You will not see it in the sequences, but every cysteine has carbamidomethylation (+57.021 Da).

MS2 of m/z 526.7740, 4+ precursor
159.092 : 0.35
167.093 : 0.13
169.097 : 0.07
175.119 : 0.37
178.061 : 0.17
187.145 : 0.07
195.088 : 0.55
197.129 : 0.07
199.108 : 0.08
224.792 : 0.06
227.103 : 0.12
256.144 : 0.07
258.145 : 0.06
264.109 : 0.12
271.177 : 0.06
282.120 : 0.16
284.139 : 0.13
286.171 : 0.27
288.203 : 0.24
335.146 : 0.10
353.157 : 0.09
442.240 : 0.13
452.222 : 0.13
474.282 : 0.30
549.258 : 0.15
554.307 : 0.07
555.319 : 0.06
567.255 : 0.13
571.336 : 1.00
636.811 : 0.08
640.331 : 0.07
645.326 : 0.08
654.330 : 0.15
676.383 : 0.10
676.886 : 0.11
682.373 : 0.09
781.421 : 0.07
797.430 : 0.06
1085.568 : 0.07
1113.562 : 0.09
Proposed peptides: {"GHSAVDWSTRPLPEPWLR": "99%"}
Elemental formula: C96H142N28O26
Error: +0.9 ppm
Matched intensity: 86%
Residues the ladder does not order: G1-H2, S8-R10, P11-L12, P13-E14
Peak labels:
159.092 imm W
167.093 a2+
175.119 y1+
195.088 b2+
199.108 int PE-CO
227.103 int PE
256.144 int PW-CO
258.145 int SAV
264.109 b3-H2O+
271.177 y2-NH3+
282.120 b3+
284.139 int PW
286.171 y4++
288.203 y2+
335.146 b4-H2O+
353.157 b4+
442.240 int STRP
452.222 b5+
474.282 y3+
549.258 b10++
554.307 y4-NH3+
567.255 b6+
571.336 y4+
645.326 b12-H2O++
654.330 b12++
676.383 y11++
676.886 y11++ M+1
682.373 y5-H2O+
797.430 y6+

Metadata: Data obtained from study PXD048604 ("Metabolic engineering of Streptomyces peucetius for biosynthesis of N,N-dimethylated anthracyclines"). Material from Streptomyces peucetius subsp. caesius was analysed. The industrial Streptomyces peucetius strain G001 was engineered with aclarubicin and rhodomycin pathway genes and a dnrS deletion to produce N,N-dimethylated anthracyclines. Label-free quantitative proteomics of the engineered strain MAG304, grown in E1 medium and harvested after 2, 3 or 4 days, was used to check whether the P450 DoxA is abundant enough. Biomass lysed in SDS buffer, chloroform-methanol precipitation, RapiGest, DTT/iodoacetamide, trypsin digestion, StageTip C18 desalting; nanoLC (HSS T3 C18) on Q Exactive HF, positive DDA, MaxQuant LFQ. Enzyme: trypsin. Peptides were fragmented with HCD and the spectra were recorded on Q Exactive HF.